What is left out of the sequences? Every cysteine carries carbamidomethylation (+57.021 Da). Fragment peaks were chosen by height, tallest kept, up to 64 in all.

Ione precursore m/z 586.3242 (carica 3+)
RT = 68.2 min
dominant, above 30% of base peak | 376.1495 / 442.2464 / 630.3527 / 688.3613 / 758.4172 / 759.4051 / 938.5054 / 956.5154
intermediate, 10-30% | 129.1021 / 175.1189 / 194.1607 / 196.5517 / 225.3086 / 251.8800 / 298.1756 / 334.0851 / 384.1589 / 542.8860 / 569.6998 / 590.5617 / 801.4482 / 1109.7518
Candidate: IAKPDYIPTQQDVLR
Conf.: highly likely
Chemical formula: C79H129N21O24; Theoretical neutral mass: 1755.9519 Da; Error: -0.7 ppm; Backbone bonds with an ion: 5 of 14; From protein: Guanine nucleotide-binding protein G(i) subunit alpha-2 (GNAI2, A0A671VXJ6); Location: 163-177; Protein's organism: Sparus aurata
Peak assignments:
175.1189,y1
376.1495,int(PDY)
630.3527,y5
688.3613,b6
758.4172,y6
801.4482,b7
938.5054,y8-H2O
956.5154,y8

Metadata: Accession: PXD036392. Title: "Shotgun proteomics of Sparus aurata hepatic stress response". Taxon: Sparus aurata. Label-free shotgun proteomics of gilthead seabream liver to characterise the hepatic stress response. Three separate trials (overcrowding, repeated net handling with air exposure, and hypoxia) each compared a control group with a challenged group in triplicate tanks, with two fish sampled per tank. Peptides were produced with trypsin as the protease. The mass spectrometer was Q Exactive.